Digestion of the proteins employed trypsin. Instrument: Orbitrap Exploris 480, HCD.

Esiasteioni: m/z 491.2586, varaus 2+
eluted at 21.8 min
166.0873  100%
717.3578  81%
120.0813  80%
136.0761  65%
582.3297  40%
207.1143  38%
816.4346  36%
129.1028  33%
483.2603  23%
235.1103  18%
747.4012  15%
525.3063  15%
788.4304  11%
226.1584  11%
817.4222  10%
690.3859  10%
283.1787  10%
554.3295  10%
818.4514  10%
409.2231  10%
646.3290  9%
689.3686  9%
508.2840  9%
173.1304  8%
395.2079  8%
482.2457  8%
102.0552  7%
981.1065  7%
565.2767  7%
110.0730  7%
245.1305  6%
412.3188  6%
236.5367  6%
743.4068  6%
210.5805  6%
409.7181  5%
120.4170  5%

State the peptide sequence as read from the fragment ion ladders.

The precursor appears at m/z 491.2586 with charge 2+; its neutral mass is 980.503 Da.

y series | from C-terminus | start H2O + H+ (19.018):
y1 166.0873: +147.0695 = F
y? 690.3859: +524.2986 = a gap that this step does not resolve
y? 747.4012: +57.0153 = G
y? 818.4514: +71.0502 = A
Subtract the last y ion from the whole peptide (MH+): 163.06 = Y

With a proton (1.007) as the starting point, the b ladder from the N-terminus reads:
b2 235.1103: +234.1030 = a gap, perhaps A + Y, or F + S, or H + P
b? 646.3290: +411.2187 = a gap that this step does not resolve
b? 717.3578: +71.0288 = A
b? 816.4346: +99.0768 = V
Spacing between the final b ion and MH+ minus water: 147.06 = F

The complement of y 690.3859 lies 354.20 from b 646.3290: a gap that this step does not resolve

So far the sequence reads YAG{354.20}AVF, with masses in place of the unread parts.

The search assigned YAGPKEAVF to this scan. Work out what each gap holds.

PKE weighs 354.190, for the gap of 354.20.
The whole peptide comes to 980.497 Da, against 980.503 measured.

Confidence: firm, 99%
Peak annotations:
* 102.0552 = imm. E
* 120.0813 = imm. F
* 136.0761 = imm. Y
* 166.0873 = y1
* 207.1143 = a2
* 226.1584 = internal PK
* 235.1103 = b2
* 283.1787 = internal GPK
* 409.7181 = y8^2
* 482.2457 = p-18^2
* 525.3063 = internal PKEAV
* 646.3290 = b6
* 689.3686 = a7
* 690.3859 = y6
* 717.3578 = b7
* 747.4012 = y7
* 788.4304 = a8
* 816.4346 = b8
* 818.4514 = y8